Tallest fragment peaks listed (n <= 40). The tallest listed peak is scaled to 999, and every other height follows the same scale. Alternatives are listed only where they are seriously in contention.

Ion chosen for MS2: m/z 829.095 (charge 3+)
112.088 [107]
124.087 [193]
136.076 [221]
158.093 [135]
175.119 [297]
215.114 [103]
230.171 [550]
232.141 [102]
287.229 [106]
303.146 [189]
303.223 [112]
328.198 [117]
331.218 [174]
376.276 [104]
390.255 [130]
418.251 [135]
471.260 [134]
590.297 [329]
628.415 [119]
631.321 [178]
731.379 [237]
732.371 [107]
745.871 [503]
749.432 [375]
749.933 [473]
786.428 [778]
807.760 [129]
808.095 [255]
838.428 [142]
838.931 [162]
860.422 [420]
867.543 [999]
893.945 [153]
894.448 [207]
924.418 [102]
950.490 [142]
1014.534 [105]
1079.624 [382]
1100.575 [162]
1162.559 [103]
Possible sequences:
- [TMT6plex]-TSM[Oxidation]TEEYRVPDGM[Oxidation]VGLIIGR (90%)
Chemical formula: C103[13C]4H178N27[15N]O35S2 | Calculated monoisotopic mass: 2484.2555 Da | Share of listed intensity explained: 51% | Bond coverage: 6 of 19 | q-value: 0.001 | Taxon: Mus musculus
Assigned peaks:
Imm-R-NH3 112.088
Imm-Y 136.076
y1-NH3 158.093
y1 175.119
y2-NH3 215.114
cleaved tag 230.171
y2 232.141
a1 303.223
y3-NH3 328.198
b1 331.218
a2 390.255
b2 418.251
y6 628.415
b5-CH4SO 731.379
precursor-CH4SO^3 807.760
precursor-CH4SO^3 iso1 808.095
b6-CH4SO 860.422
y9-CH4SO 867.543
b6 924.418
y11-CH4SO 1079.624

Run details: The sample originates from Mus musculus. The sample: strain: C57BL/6 background; material: tibialis anterior muscle; health: mixed: healthy and Duchenne muscular dystrophy models; time: 80 weeks of age; multiplexed genotypes: wild type, mdx, mdx52 (3 mice each); fraction: IEF fraction 54. The digest was prepared with trypsin. Fragmentation was carried out by HCD, with Q Exactive as the instrument.